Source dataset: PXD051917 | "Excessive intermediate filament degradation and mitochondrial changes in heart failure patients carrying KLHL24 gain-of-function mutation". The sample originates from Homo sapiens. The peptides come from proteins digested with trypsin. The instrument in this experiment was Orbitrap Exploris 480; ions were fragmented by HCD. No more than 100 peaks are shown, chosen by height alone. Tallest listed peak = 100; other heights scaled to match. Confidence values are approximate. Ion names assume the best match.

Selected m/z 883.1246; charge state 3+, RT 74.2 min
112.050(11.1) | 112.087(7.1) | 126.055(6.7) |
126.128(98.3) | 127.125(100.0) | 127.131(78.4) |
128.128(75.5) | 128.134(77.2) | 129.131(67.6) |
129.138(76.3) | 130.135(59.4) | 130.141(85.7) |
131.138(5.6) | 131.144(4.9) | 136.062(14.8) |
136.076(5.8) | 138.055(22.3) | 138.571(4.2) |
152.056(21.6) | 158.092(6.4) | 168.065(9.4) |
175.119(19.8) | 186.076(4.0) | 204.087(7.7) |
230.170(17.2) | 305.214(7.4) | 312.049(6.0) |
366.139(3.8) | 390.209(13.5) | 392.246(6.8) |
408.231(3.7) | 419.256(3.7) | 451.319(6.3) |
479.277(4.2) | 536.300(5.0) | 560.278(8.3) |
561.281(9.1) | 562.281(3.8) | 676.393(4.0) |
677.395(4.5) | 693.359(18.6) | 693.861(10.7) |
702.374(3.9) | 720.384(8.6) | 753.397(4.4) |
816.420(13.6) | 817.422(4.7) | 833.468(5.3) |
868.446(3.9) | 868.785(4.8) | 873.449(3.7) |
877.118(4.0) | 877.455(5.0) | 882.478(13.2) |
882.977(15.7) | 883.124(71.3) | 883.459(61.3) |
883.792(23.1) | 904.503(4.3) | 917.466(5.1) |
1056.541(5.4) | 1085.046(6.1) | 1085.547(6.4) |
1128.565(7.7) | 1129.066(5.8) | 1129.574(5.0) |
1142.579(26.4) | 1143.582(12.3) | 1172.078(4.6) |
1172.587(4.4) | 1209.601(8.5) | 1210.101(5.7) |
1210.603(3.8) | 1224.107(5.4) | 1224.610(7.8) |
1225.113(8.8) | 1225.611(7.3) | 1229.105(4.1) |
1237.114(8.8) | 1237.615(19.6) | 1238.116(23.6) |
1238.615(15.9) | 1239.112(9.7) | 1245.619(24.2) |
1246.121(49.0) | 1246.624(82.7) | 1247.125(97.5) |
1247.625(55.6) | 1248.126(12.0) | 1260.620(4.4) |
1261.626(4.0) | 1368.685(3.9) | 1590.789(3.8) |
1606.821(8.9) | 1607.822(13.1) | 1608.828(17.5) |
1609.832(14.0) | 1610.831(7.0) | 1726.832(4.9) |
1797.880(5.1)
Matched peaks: 175.119 is y1 +R, 390.209 is y4 +ASG, 816.420 is y8, 917.466 is y9 +T, 1142.579 is y11 +PQ, 693.359 is y13^2+ +SR, 1056.541 is y21^2+, 1085.046 is y22^2+ +G, 1128.565 is y23^2+ +S, 392.246 is b1 +(tmtpro)-S, 479.277 is b2 +S, 536.300 is b3 +G, 720.384 is b5 +PS, 833.468 is b6 +L, 904.503 is b7 +A, 753.397 is b13^2+, 158.092 is y1-NH3, 1368.685 is y13-NH3, 1726.832 is y17-NH3, 1797.880 is y18-NH3, 702.374 is b5-H2O, 877.118 is p-H2O^3+, 883.124 is p^3+, 112.087 is Imm-R-NH3, 305.214 is cleaved tag, 126.128 is reporter ion, 127.125 is reporter ion, 127.131 is reporter ion, 128.128 is reporter ion, 128.134 is reporter ion, 129.131 is reporter ion, 129.138 is reporter ion, 130.135 is reporter ion, 130.141 is reporter ion, 131.138 is reporter ion, 131.144 is reporter ion, 693.861 is y13^2+ M+1, 817.422 is y8 M+1, 877.455 is p-H2O^3+ M+1, 883.459 is p^3+ M+1, 883.792 is p^3+ M+2, 1085.547 is y22^2+ M+1, 1129.066 is y23^2+ M+1, 1129.574 is y23^2+ M+2, 1143.582 is y11 M+1
Top candidate: (tmtpro)-SSGPSLAGTAESRPQTPLSEASGR (0.99)
Modified residues: a TMTpro tag on the N-terminus; Elemental formula: C103[13C]7H184N32[15N]2O41; Precursor error: -0.5 ppm; Protein: Striated muscle preferentially expressed protein kinase (SPEG, Q15772); Location: 360-383